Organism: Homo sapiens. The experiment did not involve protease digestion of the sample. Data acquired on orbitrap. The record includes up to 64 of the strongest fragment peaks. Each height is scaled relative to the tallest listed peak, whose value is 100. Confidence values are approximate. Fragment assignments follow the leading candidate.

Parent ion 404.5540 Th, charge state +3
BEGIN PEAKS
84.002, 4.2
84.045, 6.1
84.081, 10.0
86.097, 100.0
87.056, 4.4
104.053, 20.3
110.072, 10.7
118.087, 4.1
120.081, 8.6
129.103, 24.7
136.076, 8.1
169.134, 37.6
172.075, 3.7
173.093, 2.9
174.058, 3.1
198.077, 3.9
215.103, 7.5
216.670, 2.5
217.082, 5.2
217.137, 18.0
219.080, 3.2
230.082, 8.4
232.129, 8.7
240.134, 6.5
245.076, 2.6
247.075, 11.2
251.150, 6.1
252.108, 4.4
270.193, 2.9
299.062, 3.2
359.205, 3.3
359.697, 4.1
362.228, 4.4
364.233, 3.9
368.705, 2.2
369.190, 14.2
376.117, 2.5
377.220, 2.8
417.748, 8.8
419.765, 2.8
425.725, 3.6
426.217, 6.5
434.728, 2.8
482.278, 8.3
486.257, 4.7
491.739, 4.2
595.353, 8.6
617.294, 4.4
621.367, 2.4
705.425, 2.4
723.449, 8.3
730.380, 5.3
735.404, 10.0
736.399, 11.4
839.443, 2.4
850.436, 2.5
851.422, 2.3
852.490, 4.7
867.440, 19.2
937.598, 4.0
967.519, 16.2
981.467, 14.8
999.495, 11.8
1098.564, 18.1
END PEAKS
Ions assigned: y1 (118.087), y2 (232.129), y3 (369.190), y4 (482.278), y5 (595.353), y6 (723.449), y6 2+ (362.228), y7 (852.490), y8 (967.519), y9 (1098.564), b5 (617.294), b6 (730.380), y2-NH3 (215.103), y7-H2O 2+ (417.748), a2 (217.137), int(DE-CO) (217.082), int(MD-CO) (219.080), int(DE) (245.076), int(MD) (247.075), int(LH) (251.150), int(HN) (252.108), int(LLH) (364.233), int(MDE) (376.117), int(DEKL) (486.257), Imm-E-H2O (84.045), Imm-K-NH3 (84.081), Imm-L/I (86.097), Imm-N (87.056), Imm-M (104.053), Imm-H (110.072)
Likeliest peptide: LMDEKLLHNV
Reliability: 99%
Runners-up: n/a
Modifications: none
Formula: C53H90N14O16S
Explained intensity: 59%
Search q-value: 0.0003
Organism: Homo sapiens
Residues the ladder does not order: none